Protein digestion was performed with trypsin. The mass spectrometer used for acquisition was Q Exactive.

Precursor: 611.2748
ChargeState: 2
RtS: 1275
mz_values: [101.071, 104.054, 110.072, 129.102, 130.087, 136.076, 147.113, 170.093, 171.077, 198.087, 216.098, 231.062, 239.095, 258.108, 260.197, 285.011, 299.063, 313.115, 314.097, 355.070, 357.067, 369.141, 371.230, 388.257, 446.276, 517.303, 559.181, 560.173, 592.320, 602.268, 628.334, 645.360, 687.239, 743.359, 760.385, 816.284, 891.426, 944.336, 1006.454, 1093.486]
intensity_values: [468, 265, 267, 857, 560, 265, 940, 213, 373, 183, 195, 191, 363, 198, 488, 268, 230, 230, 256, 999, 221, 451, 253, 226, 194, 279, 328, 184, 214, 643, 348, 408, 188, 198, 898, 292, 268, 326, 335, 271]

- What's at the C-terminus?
  Lysine (K)

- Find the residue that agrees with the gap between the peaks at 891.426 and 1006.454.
  With a residue mass of 115.027, aspartate (D) matches the gap of 115.028.

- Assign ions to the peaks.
  101.071: a(1)
104.054: imm M
129.102: y(1)-H2O
130.087: y(1)-NH3
147.113: y(1)
198.087: b(2)-H2O
216.098: b(2)
258.108: internal QE
260.197: y(2)
313.115: b(3)-H2O
314.097: b(3)-NH3
371.230: y(3)-NH3
388.257: y(3)
517.303: y(4)
559.181: b(5)-H2O
560.173: b(5)-NH3
602.268: parent-H2O^2+
628.334: y(5)-NH3
645.360: y(5)
687.239: b(6)-H2O
743.359: y(6)-NH3
760.385: y(6)
816.284: b(7)-H2O
891.426: y(7)
944.336: b(8)-H2O
1006.454: y(8)
1093.486: y(9)

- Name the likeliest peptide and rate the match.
  QSDMDQEQLK (very strong, 99%)

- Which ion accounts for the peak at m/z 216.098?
  mz=216.098; ion=b(2); description=the first 2 residues (QS), charge 1+

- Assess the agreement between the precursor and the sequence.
  Computed m/z 611.2744, giving +0.6 ppm error.